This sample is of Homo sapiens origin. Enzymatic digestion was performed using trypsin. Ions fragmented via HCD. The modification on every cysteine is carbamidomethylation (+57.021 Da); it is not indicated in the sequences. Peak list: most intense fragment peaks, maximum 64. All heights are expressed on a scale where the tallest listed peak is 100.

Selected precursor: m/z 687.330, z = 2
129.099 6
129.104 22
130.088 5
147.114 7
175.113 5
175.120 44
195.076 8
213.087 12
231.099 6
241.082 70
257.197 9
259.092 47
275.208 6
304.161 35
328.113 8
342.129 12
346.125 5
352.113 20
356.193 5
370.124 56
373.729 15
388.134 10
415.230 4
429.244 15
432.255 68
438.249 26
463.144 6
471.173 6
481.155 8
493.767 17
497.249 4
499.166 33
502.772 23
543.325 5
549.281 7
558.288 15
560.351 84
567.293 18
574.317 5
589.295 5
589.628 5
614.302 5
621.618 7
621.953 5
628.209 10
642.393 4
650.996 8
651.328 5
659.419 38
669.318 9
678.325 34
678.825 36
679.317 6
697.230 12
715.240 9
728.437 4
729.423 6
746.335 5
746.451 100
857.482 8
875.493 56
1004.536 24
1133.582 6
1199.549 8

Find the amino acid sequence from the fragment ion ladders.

The neutral mass of the precursor (m/z 687.330, 2+) is 1372.645 Da.

The y series goes from the C-terminus, and its starting value is water plus a proton (19.018):
y1 175.120: +156.102 = R
y2 304.161: +129.041 = E
y3 432.255: +128.094 = K
y4 560.351: +128.096 = K
y5 659.419: +99.068 = V
y6 746.451: +87.032 = S
y7 875.493: +129.042 = E
y8 1004.536: +129.043 = E
y9 1133.582: +129.046 = E
From the last y ion up to MH+: 240.07 = an unread stretch

b ladder, starting at 1.007 for a proton, read from the N-terminus:
b? 241.082: +240.075 = an unread stretch
b? 370.124: +129.042 = E
b? 499.166: +129.042 = E
b? 628.209: +129.043 = E
b? 715.240: +87.031 = S
b? 1199.549: +484.309 = an unread stretch
Remaining mass between the last b ion and MH+ - H2O: 156.09 = R

Reading, N- to C-terminus: [gap 240.075]EEESVKKER (unresolved stretches are given as masses).

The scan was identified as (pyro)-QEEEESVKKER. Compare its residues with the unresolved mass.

(pyro)-QE weighs 240.075, for the gap of 240.075.
Peptide mass: 1372.647 Da (calculated).

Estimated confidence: 99%
Annotation:
175.120	y1+
213.087	a2+
231.099	int(EE-CO)
241.082	b2+
257.197	int(KK)
259.092	int(EE)
304.161	y2+
328.113	int(EES-H2O)
342.129	a3+
346.125	int(EES)
352.113	b3-H2O+
370.124	b3+
373.729	y6++
388.134	int(EEE)
415.230	y3-NH3+
429.244	y7-H2O++
432.255	y3+
438.249	y7++
471.173	a4+
481.155	b4-H2O+
493.767	y8-H2O++
499.166	b4+
502.772	y8++
543.325	y4-NH3+
558.288	y9-H2O++
560.351	y4+
567.293	y9++
628.209	b5+
642.393	y5-NH3+
659.419	y5+
678.325	precursor-H2O++
678.825	precursor-H2O++ isotope
697.230	b6-H2O+
715.240	b6+
728.437	y6-H2O+
729.423	y6-NH3+
746.451	y6+
857.482	y7-H2O+
875.493	y7+
1004.536	y8+
1133.582	y9+
1199.549	b10+